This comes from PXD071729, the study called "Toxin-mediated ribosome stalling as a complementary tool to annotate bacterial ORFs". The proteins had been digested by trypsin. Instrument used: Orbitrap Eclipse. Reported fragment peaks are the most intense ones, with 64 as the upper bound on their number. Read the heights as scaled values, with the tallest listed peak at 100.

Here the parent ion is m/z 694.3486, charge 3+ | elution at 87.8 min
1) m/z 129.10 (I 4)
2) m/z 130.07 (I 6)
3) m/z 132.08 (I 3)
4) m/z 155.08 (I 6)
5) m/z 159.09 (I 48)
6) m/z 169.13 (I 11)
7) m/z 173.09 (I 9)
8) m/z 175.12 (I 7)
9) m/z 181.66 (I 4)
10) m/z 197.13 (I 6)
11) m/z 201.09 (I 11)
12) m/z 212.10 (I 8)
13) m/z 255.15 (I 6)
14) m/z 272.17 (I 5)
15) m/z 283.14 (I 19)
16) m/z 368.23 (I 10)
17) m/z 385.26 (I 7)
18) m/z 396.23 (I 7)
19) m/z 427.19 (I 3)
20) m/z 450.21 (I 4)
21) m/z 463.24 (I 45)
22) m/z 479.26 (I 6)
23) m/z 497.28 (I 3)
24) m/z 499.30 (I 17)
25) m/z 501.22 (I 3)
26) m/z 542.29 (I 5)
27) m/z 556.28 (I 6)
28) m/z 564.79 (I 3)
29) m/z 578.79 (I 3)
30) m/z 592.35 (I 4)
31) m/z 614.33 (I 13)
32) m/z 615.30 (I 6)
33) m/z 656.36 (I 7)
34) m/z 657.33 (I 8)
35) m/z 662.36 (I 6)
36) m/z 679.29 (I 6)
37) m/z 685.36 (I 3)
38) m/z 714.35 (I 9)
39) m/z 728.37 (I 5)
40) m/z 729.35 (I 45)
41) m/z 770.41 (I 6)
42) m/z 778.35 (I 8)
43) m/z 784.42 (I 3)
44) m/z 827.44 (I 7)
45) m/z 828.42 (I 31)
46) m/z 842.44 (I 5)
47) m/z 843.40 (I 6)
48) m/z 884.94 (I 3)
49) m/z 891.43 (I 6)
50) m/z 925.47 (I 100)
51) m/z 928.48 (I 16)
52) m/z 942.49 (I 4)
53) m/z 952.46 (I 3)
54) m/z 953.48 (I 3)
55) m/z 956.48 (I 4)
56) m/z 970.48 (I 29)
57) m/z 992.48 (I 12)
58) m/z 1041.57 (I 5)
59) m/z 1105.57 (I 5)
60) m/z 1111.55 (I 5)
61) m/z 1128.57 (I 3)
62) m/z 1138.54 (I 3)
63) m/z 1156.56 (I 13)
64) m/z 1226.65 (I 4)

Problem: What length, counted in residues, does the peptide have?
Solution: It contains 19 residues.

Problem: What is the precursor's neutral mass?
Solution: By the relation M = (m/z − 1.00728) × 3, M is 2080.024 Da.

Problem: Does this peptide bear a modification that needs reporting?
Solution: No modification to report.

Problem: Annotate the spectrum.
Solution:
m/z 175.12: y(1)
m/z 385.26: y(3)
m/z 499.30: y(4)
m/z 614.33: y(5)
m/z 729.35: y(6)
m/z 828.42: y(7)
m/z 925.47: y(8)
m/z 463.24: y(8)²⁺
m/z 1111.55: y(9)
m/z 556.28: y(9)²⁺
m/z 201.09: b(2)
m/z 656.36: b(6)
m/z 784.42: b(8)
m/z 970.48: b(10)
m/z 1156.56: b(11)
m/z 578.79: b(11)²⁺
m/z 368.23: y(3)-NH3
m/z 173.09: a(2)
m/z 942.49: a(10)
m/z 1128.57: a(11)
m/z 169.13: int PV-CO
m/z 197.13: int PV
m/z 212.10: int NP
m/z 427.19: int PVDD
m/z 159.09: Imm-W

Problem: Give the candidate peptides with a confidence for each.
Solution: AEIDKVGAGEWPVDDNPLR
Conf.: 98%
Competing matches: none close

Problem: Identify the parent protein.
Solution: Probable glycine dehydrogenase (decarboxylating) (gcvP, P9WN53), residues 861 to 879.

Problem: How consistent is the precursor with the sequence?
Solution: The calculated m/z is 694.3481, so the error is +0.7 ppm.

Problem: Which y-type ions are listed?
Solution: y1, y3, y4, y5, y6, y7, y8 and y9.